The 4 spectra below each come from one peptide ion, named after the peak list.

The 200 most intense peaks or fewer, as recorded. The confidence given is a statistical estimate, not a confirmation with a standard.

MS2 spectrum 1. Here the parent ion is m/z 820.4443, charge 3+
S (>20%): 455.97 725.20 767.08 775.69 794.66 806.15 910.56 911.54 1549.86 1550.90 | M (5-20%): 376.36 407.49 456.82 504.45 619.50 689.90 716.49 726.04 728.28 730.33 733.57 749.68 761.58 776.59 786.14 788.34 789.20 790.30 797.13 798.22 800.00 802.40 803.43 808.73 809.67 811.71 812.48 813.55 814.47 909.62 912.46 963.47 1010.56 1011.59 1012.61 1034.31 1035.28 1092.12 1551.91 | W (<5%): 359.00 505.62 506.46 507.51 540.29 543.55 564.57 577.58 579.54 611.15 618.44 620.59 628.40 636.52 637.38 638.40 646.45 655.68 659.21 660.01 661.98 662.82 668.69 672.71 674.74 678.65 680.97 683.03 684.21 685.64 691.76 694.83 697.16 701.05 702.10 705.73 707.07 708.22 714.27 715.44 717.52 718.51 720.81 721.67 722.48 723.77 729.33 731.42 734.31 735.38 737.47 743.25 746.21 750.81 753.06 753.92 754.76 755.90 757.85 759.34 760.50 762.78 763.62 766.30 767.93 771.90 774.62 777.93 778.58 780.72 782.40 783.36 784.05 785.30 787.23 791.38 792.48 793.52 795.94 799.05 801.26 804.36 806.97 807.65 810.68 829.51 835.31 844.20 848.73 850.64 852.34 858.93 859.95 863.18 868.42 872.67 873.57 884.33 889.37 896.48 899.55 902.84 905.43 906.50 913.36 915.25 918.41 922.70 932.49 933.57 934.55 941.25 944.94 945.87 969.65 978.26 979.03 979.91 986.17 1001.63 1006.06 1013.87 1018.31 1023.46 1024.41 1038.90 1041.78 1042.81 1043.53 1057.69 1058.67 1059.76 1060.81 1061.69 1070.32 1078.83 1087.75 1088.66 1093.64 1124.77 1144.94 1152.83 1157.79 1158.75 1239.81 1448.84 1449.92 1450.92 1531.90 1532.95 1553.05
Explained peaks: 376.36 = y1 +K(tmt); 504.45 = y2 +Q; 716.49 = y4 +PD; 813.55 = y5 +P; 407.49 = y5²⁺; 910.56 = y6 +P; 455.97 = y6²⁺; 1011.59 = y7 +T; 1124.77 = y8 +I; 1239.81 = y9 +D; 1449.92 = y11 +PL; 1034.31 = y14²⁺ +PYK(tmt); 689.90 = y14³⁺; 1010.56 = b6; 1448.84 = b10; 725.20 = b10²⁺; 1549.86 = b11 +T; 775.69 = b11²⁺; 717.52 = y4 M+1; 911.54 = y6 M+1; 1012.61 = y7 M+1; 1450.92 = y11 M+1; 1550.90 = b11 M+1
Top candidate: NYDPYK(tmt)PLDITPPPDQK(tmt) (very high, 99%)
Modifications: a TMT 6/10/11-plex tag on K6 and a TMT 6/10/11-plex tag on K17
Molecular formula: C108[13C]8H177N23[15N]2O33
Bond coverage: 10 of 16
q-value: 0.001
Order taken from the database: N1-D3, P4-K6, P7-L8, P14-D15

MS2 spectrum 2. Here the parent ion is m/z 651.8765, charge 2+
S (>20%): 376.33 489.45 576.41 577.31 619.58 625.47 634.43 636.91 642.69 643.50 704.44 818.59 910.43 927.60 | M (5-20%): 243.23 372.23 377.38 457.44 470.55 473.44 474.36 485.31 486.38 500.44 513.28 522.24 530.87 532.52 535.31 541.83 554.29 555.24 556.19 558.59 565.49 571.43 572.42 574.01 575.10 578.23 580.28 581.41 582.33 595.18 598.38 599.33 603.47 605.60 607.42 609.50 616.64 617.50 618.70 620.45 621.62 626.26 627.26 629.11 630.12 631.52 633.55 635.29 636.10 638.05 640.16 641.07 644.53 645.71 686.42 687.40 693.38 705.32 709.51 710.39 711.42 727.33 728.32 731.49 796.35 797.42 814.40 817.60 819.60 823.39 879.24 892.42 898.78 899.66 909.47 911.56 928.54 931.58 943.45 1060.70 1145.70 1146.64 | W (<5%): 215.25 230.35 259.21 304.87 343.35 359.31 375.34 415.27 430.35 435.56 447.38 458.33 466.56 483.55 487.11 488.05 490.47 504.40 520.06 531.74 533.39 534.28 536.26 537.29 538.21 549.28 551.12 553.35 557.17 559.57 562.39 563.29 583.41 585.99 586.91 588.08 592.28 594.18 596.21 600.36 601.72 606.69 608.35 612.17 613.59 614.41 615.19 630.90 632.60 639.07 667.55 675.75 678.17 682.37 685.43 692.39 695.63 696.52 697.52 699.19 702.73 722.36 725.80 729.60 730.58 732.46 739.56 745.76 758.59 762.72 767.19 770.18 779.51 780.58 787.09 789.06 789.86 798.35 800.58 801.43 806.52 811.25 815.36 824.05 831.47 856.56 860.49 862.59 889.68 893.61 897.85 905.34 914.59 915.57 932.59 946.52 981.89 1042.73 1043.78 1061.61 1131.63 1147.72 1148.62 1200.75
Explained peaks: 376.33 = y1 +K(tmt); 489.45 = y2 +L; 576.41 = y3 +S; 704.44 = y4 +Q; 818.59 = y5 +N; 931.58 = y6 +L; 1060.70 = y7 +E; 530.87 = y7²⁺; 243.23 = b2 +IE; 372.23 = b3 +E; 485.31 = b4 +L; 599.33 = b5 +N; 727.33 = b6 +Q; 814.40 = b7 +S; 927.60 = b8 +L; 582.33 = b5-NH3; 710.39 = b6-NH3; 797.42 = b7-NH3; 909.47 = b8-H2O; 910.43 = b8-NH3; 642.69 = parent-H2O²⁺; 377.38 = y1 M+1; 486.38 = b4 M+1; 490.47 = y2 M+1; 577.31 = y3 M+1; 600.36 = b5 M+1; 705.32 = y4 M+1; 728.32 = b6 M+1; 798.35 = b7-NH3 M+1; 815.36 = b7 M+1; 819.60 = y5 M+1; 911.56 = b8-NH3 M+1; 928.54 = b8 M+1; 932.59 = y6 M+1; 1061.61 = y7 M+1
Top candidate: IEELNQSLK(tmt) (very high, 99%)
Modifications: a TMT 6/10/11-plex tag on K9
Molecular formula: C54[13C]4H100N13[15N]O19
Bond coverage: 7 of 8
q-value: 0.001
Order taken from the database: I1-E2

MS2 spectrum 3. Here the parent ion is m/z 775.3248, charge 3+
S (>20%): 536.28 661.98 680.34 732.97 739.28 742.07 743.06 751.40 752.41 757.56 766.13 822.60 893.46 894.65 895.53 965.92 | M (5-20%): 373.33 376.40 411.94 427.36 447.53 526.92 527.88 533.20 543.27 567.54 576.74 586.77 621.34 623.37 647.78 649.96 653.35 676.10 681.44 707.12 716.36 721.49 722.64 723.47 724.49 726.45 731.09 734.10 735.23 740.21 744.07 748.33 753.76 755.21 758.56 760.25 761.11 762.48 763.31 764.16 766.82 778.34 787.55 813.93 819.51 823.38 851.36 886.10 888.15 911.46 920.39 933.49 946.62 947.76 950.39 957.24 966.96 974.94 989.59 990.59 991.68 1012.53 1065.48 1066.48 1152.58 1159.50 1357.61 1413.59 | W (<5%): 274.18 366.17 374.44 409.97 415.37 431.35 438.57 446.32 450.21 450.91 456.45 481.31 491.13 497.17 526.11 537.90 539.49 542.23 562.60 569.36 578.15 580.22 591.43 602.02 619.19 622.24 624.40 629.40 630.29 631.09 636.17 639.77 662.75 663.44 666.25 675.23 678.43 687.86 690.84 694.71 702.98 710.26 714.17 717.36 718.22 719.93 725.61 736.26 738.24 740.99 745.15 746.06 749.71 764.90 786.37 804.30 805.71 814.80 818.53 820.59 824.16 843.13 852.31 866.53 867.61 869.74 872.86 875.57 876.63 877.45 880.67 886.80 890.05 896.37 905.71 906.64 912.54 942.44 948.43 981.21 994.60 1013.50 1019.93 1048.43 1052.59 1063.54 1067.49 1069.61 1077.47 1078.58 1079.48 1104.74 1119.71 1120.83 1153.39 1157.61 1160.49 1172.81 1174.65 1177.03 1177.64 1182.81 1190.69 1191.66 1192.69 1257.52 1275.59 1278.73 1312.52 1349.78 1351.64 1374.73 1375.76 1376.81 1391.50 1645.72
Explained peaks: 376.40 = y1 +K(tmt); 536.28 = y2 +C(cam); 623.37 = y3 +S; 680.34 = y4 +G; 911.46 = y6 +C(cam)A; 1012.53 = y7 +T; 1374.73 = y10 +DSC(cam); 716.36 = y11²⁺ +G; 591.43 = b3 +(tmt)-NC(cam)S; 893.46 = b6 +C(cam)AA; 950.39 = b7 +G; 1065.48 = b8 +D; 1152.58 = b9 +S; 576.74 = b9²⁺; 1312.52 = b10 +C(cam); 851.36 = b14²⁺; 894.65 = b15²⁺ +S; 743.06 = y12-H2O²⁺; 886.10 = b15-H2O²⁺; 965.92 = b16-H2O²⁺; 723.47 = a4; 751.40 = y5 or b4; 787.55 = y13²⁺ or b12²⁺; 822.60 = b5 or b13²⁺; 624.40 = y3 M+1; 681.44 = y4 M+1; 912.54 = y6 M+1; 1013.50 = y7 M+1; 1066.48 = b8 M+1; 1153.39 = b9 M+1
Top candidate: (tmt)-NC(cam)SC(cam)AAGDSC(cam)TC(cam)AGSC(cam)K(tmt) (very high, 99%)
Modifications: a TMT 6/10/11-plex tag on the N-terminus, carbamidomethylation on C2, carbamidomethylation on C4, carbamidomethylation on C10, carbamidomethylation on C12, carbamidomethylation on C16 and a TMT 6/10/11-plex tag on K17
Molecular formula: C81[13C]8H148N26[15N]2O34S5
Bond coverage: 11 of 16
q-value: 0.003
Order taken from the database: N1-S3, C4-A6, C12-A13

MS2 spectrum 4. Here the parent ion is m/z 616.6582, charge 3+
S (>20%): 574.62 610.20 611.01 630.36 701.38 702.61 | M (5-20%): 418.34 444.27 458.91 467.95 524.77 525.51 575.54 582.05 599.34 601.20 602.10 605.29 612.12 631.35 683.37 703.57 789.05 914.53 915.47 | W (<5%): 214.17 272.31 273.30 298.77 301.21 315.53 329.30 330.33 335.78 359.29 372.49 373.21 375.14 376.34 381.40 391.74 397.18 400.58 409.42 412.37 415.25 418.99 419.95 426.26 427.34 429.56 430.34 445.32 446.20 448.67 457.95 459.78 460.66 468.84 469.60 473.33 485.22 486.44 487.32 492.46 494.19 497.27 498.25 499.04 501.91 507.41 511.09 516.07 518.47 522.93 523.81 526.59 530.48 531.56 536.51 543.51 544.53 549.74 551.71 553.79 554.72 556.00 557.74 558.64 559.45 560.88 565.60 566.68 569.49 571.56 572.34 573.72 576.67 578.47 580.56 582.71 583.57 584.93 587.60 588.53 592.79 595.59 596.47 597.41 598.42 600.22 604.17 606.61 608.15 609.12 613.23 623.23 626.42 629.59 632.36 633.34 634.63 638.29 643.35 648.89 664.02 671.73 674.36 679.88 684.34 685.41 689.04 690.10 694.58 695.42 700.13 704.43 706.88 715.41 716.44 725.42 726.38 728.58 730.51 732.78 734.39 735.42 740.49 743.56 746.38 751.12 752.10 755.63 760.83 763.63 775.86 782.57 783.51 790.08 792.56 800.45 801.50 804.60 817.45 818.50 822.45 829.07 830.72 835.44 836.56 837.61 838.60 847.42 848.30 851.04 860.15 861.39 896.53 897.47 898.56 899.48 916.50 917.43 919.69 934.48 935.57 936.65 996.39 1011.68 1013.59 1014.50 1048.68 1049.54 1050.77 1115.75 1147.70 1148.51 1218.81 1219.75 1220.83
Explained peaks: 272.31 = y2 +PR; 444.27 = y4 +N(deam)G; 630.36 = y5 +W; 701.38 = y6 +A; 800.45 = y7 +V; 914.53 = y8 +N; 457.95 = y8²⁺; 507.41 = y9²⁺ +V; 734.39 = b6; 835.44 = b7 +T; 934.48 = b8 +V; 467.95 = b8²⁺; 574.62 = b10²⁺ +NV; 1218.81 = b11 +A; 610.20 = b11²⁺; 789.05 = b14²⁺ +WN(deam)G; 426.26 = y4-H2O; 683.37 = y6-H2O; 817.45 = b7-H2O; 458.91 = b8-H2O²⁺; 601.20 = b11-H2O²⁺; 427.34 = y4-H2O M+1; 445.32 = y4 M+1; 801.50 = y7 M+1; 818.50 = b7-H2O M+1; 935.57 = b8 M+1; 1219.75 = b11 M+1
Top candidate: (tmt)-AAGTGFTVNVAWN(deam)GPR (very high, 98%)
Modifications: a TMT 6/10/11-plex tag on the N-terminus and deamidation on N13
Molecular formula: C80[13C]4H127N22[15N]O24
Bond coverage: 8 of 15
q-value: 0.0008
Order taken from the database: A1-F6, N13-G14, P15-R16

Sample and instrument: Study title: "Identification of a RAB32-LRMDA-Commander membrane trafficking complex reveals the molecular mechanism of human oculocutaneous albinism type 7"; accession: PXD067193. Organism: Homo sapiens. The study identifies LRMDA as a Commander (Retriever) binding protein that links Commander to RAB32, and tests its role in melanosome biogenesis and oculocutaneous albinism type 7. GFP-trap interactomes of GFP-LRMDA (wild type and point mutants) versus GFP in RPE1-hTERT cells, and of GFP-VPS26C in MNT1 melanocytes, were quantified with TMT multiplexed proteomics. Conditions of this sample: material: GFP-trap pulldown from cultured cells; treatment: GFP-trap pull-down; method: TMT 10plex, high-pH fractionated, SPS-MS3, Proteome Discoverer result file. Proteins were digested with trypsin. Fragmentation mode: CID. Expect fragment mass errors of up to 0.5 m/z.